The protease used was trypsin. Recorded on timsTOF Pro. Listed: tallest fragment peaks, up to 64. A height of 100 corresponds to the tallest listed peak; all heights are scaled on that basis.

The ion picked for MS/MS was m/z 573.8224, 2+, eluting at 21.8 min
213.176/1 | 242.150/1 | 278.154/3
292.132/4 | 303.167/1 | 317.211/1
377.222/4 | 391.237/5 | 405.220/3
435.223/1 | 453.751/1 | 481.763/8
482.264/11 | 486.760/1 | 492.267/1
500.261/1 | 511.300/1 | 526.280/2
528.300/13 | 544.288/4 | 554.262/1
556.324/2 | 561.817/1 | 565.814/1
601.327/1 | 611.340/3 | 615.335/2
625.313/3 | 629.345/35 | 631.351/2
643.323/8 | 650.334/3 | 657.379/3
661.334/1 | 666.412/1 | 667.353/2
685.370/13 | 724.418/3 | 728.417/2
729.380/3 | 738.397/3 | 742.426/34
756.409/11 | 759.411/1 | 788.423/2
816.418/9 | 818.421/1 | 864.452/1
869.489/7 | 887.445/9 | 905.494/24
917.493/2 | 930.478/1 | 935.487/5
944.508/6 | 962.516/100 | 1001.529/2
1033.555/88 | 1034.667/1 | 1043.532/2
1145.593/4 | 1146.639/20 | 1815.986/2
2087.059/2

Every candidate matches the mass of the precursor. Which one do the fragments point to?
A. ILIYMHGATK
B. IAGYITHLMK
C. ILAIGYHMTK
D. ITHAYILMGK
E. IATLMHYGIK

B; IAGYITHLMK. Matches among the b and y ions: 1 for A, 13 for B, 1 for C, 2 for D and 5 for E.

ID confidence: 99%
Labelled peaks: 278.154 y2 +MK, 391.237 y3 +L, 528.300 y4 +H, 629.345 y5 +T, 742.426 y6 +I, 905.494 y7 +Y, 962.516 y8 +G, 481.763 y8²⁺, 1033.555 y9 +A, 242.150 b3 +IAG, 405.220 b4 +Y, 756.409 b7 +ITH, 869.489 b8 +L, 611.340 y5-H2O, 724.418 y6-H2O, 944.508 y8-H2O, 601.327 b6-H2O, 738.397 b7-H2O, 377.222 a4, 1146.639 parent, 292.132 int AGY, 435.223 int GYIT